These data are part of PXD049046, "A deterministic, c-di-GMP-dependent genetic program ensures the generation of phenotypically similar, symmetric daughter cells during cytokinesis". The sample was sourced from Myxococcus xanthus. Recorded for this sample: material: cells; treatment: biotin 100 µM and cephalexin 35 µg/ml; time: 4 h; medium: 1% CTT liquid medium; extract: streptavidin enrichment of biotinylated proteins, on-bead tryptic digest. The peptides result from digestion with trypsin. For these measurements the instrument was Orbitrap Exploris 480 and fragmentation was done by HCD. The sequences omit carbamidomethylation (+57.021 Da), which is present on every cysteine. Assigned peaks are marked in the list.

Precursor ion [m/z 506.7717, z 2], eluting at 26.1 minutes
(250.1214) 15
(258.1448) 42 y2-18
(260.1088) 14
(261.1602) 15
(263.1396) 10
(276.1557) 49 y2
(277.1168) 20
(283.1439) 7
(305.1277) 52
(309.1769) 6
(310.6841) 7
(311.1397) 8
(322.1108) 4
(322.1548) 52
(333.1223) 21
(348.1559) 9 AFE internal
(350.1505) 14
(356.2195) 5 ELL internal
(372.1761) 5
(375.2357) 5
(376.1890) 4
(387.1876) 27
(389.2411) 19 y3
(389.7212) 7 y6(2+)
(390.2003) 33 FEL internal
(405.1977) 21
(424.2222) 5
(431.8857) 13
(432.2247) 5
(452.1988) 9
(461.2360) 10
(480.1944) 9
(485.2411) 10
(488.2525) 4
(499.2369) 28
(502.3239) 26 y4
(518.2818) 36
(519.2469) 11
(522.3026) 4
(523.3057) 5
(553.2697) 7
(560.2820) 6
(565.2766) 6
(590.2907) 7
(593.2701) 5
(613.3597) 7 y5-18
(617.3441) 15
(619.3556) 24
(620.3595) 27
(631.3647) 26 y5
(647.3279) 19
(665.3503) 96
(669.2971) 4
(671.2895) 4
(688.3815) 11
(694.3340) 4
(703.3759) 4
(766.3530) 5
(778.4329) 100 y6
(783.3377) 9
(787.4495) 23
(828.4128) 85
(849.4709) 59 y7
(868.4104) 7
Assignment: YAFELLEK (99%)
Mods: none
Precursor mass error: +1.1 ppm
Backbone bonds with an ion: 6 of 7
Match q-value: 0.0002
Observed mass: 1011.529 Da
Likely interfering peptide: WYFLEEK [z=2] - b2 350.15, y3 405.20, y4 518.28, y5 665.35, y6 828.41